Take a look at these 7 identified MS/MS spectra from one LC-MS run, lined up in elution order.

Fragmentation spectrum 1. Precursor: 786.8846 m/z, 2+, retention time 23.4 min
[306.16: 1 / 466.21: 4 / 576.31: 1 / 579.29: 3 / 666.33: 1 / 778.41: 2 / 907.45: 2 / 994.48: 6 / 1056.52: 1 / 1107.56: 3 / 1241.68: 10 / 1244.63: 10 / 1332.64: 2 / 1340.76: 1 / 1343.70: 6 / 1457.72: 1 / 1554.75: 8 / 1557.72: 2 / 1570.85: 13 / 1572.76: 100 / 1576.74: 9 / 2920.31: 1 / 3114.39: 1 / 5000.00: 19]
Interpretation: NDVHLSETTSSNLR
Chance of being right: 99%
Molecular formula: C63H105N21O26
Measured neutral mass: 1571.755 Da
Peak labels: b4 at 466.21 | y5 at 576.31 | b5 at 579.29 | b6 at 666.33 | y7 at 778.41 | y8 at 907.45 | y9 at 994.48 | y10 at 1107.56 | y11 at 1244.63 | y12 at 1343.70 | precursor at 1572.76

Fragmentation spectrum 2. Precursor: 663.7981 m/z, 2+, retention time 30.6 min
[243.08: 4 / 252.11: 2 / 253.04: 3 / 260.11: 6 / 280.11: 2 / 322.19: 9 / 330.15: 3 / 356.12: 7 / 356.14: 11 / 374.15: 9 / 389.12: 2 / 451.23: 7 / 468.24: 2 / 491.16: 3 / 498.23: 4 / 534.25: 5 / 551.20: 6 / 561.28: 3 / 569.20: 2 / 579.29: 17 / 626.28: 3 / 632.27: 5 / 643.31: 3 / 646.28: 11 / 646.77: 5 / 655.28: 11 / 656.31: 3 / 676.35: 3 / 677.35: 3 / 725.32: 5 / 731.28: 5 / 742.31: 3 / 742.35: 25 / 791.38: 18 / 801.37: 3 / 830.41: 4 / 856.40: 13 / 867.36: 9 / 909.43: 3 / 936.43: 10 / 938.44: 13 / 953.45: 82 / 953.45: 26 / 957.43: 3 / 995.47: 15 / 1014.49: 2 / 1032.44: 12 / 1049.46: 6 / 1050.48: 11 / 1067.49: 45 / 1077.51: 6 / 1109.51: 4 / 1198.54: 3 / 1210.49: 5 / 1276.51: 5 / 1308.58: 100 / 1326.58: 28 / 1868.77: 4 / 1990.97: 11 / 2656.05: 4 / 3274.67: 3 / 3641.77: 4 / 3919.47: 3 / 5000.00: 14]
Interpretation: QMNPNYQEFR
Chance of being right: 99%
Molecular formula: C57H83N17O18S
Measured neutral mass: 1325.582 Da
Peak labels: b2-NH3 at 243.08 | b2 at 260.11 | y2 at 322.19 | b3-H2O at 356.14 | b3 at 374.15 | y3 at 451.23 | y8^2+ at 534.25 | y4-H2O at 561.28 | y4 at 579.29 | precursor-NH3^2+ at 655.28 | b6-NH3 at 731.28 | y5 at 742.35 | y6 at 856.40 | y7-NH3 at 936.43 | y7 at 953.45 | y8-NH3 at 1050.48 | y8 at 1067.49 | y9 at 1198.54

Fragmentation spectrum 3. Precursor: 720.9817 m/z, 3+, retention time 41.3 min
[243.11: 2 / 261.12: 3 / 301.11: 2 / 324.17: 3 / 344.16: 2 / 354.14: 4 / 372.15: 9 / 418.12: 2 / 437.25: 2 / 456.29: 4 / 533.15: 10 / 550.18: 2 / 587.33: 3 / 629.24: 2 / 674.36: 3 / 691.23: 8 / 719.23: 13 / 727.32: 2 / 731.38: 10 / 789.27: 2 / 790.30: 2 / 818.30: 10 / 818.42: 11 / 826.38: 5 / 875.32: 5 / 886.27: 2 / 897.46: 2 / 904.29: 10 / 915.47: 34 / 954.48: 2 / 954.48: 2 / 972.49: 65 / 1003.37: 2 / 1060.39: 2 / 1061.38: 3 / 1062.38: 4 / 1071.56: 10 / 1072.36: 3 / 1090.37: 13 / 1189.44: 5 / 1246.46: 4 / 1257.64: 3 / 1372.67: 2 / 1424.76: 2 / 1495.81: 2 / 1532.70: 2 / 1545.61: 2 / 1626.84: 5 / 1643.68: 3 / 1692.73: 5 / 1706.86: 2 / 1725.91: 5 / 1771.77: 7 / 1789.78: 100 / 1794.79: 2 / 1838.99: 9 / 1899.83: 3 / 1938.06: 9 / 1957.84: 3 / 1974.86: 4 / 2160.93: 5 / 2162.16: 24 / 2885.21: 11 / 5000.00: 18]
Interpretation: ADGQPC(+57.02)C(+57.02)DWVGPSGSGHFVK
Chance of being right: 99%
Molecular formula: C92H133N27O30S2
Measured neutral mass: 2159.923 Da
Peak labels: int(DGQ) at 301.11 | a4 at 344.16 | b4-H2O at 354.14 | b4 at 372.15 | int(PC(+57.02)C(+57.02)) at 418.12 | int(PC(+57.02)C(+57.02)D) at 533.15 | y5 at 587.33 | b6 at 629.24 | y6 at 674.36 | int(PC(+57.02)C(+57.02)DW) at 719.23 | y7 at 731.38 | b7 at 789.27 | int(PC(+57.02)C(+57.02)DWV) at 818.30 | y8 at 818.42 | y9-H2O at 897.46 | b8 at 904.29 | y9 at 915.47 | y10-H2O at 954.48 | y10 at 972.49 | a9 at 1062.38 | y11 at 1071.56 | b9-H2O at 1072.36 | b9 at 1090.37 | b10 at 1189.44 | b11 at 1246.46 | y12 at 1257.64 | y13 at 1372.67 | y14 at 1532.70 | y15 at 1692.73 | y16-H2O at 1771.77 | y16 at 1789.78 | y17-H2O at 1899.83 | y18-NH3 at 1957.84 | y18 at 1974.86 | precursor at 2160.93
Likely co-fragmented peptide: SHVIVMAATNRPNSIDPALR, 3+, precursor 721.39. Ions: b3 at 324.17 | b4 at 437.25 | y4 at 456.29 | y13 at 1424.76 | y14 at 1495.81 | y15 at 1626.84 | b16 at 1706.86 | y16 at 1725.91 | y17 at 1838.99 | y18 at 1938.06

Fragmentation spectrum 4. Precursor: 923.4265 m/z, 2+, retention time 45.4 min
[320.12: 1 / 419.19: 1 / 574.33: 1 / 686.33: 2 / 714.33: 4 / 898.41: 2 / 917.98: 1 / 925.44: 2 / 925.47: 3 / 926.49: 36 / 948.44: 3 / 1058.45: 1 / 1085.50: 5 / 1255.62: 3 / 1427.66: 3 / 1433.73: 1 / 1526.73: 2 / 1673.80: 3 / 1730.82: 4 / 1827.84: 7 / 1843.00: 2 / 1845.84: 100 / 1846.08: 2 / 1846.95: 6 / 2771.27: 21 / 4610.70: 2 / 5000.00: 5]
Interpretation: DGFVGDGIHC(+57.02)SETLGGPK
Chance of being right: 90%
Molecular formula: C78H120N22O28S
Measured neutral mass: 1844.838 Da
Peak labels: b3 at 320.12 | b4 at 419.19 | y14^2+ at 714.33 | b9 at 898.41 | y9 at 948.44 | b10 at 1058.45 | y10 at 1085.50 | y12 at 1255.62 | y14 at 1427.66 | y15 at 1526.73 | y16 at 1673.80 | y17 at 1730.82 | precursor at 1845.84

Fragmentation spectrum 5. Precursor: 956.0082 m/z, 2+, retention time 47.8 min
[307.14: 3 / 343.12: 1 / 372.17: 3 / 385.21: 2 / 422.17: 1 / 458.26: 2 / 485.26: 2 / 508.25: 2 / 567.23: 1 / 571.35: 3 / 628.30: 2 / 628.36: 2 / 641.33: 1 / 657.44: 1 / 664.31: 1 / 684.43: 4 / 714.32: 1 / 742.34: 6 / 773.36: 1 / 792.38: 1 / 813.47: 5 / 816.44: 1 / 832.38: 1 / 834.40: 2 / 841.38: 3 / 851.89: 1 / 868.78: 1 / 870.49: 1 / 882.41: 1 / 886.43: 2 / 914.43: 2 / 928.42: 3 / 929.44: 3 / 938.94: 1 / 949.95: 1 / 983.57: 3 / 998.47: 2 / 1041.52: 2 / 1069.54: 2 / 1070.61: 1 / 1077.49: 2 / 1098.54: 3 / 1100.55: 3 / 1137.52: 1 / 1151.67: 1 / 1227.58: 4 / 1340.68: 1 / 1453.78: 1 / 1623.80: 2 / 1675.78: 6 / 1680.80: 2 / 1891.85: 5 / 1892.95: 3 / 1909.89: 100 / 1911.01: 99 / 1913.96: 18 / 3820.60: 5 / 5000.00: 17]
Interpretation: TKEVILEGISVNSGYSSK
Chance of being right: 90%
Molecular formula: C83H139N21O30
Measured neutral mass: 1910.002 Da
Peak labels: b4 at 458.26 | b5 at 571.35 | y6 at 628.30 | b6 at 684.43 | y7 at 742.34 | b7 at 813.47 | b8 at 870.49 | y9 at 928.42 | b9 at 983.57 | y10 at 1041.52 | b10 at 1070.61 | y11 at 1098.54 | b11-H2O at 1151.67 | y12 at 1227.58 | y13 at 1340.68 | y14 at 1453.78 | precursor at 1911.01

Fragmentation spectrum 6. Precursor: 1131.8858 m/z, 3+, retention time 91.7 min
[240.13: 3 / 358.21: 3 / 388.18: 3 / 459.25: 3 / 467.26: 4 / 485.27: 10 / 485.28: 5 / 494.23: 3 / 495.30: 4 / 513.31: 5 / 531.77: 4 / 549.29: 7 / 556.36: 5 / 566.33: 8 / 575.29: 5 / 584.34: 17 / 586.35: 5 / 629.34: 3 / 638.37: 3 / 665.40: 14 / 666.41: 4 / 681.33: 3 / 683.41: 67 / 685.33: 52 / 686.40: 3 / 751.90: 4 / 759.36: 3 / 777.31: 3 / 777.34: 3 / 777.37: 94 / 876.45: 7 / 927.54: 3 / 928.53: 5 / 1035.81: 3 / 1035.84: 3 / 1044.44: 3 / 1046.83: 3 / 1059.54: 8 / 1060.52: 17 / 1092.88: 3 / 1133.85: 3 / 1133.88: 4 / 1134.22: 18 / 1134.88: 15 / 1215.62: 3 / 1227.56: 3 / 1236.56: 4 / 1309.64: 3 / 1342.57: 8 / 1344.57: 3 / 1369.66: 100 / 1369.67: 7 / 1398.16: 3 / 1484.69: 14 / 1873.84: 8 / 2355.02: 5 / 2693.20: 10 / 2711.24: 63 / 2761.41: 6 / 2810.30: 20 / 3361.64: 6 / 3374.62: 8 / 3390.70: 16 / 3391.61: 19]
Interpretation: ASVQVVVPFLTESYSSTNDPPDPSVPMC(+57.02)TLR
Chance of being right: 90%
Molecular formula: C148H233N37O50S2
Measured neutral mass: 3392.636 Da
Peak labels: b5-H2O at 467.26 | b5 at 485.27 | int(PPDPS) at 494.23 | y4 at 549.29 | b6-H2O at 566.33 | b6 at 584.34 | b7-H2O at 665.40 | b7 at 683.41 | y12^2+ at 685.33 | y6-H2O at 759.36 | y6 at 777.37 | y7 at 876.45 | b9 at 927.54 | y9 at 1060.52 | y12 at 1369.66 | y13 at 1484.69 | y17 at 1873.84 | y24 at 2711.24 | y25 at 2810.30

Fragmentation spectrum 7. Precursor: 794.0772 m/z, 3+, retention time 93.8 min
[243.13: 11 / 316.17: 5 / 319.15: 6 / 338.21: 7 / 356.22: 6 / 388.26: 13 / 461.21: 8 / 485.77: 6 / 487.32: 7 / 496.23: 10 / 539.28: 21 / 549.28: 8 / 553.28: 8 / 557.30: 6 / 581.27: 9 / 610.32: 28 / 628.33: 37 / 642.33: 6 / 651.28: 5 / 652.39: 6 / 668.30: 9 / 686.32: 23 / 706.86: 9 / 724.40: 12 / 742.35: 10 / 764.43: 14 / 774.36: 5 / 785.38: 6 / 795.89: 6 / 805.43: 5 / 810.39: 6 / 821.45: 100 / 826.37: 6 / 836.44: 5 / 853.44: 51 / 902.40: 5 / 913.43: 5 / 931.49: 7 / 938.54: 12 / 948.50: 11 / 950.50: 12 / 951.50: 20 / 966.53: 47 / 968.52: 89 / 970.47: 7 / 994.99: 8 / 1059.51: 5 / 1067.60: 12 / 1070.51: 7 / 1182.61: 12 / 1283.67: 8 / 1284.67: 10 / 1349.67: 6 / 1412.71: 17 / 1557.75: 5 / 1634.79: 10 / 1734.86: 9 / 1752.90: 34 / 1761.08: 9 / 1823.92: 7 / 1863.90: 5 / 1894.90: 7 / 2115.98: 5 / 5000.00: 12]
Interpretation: EILSNAPQLMTDVFGNYVIQK
Chance of being right: 99%
Molecular formula: C107H170N26O33S
Measured neutral mass: 2379.210 Da
Peak labels: b2 at 243.13 | b3-H2O at 338.21 | b3 at 356.22 | y3 at 388.26 | int(LMTD) at 461.21 | y4 at 487.32 | b5-H2O at 539.28 | b5 at 557.30 | b6-H2O at 610.32 | b6 at 628.33 | y11^2+ at 642.33 | int(PQLMTD) at 686.32 | y6 at 764.43 | y7 at 821.45 | b8 at 853.44 | a9 at 938.54 | y8-NH3 at 951.50 | b9 at 966.53 | y8 at 968.52 | y9 at 1067.60 | y10 at 1182.61 | y11 at 1283.67 | y11 iso1 at 1284.67 | b13 at 1412.71 | y15 at 1752.90 | y16 at 1823.92

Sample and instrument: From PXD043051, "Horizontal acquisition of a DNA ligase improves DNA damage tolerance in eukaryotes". Species of origin: Adineta vaga. Recorded for this sample: material: whole animal soluble protein extract. Digestion enzyme: trypsin. Instrument of acquisition: timsTOF Pro.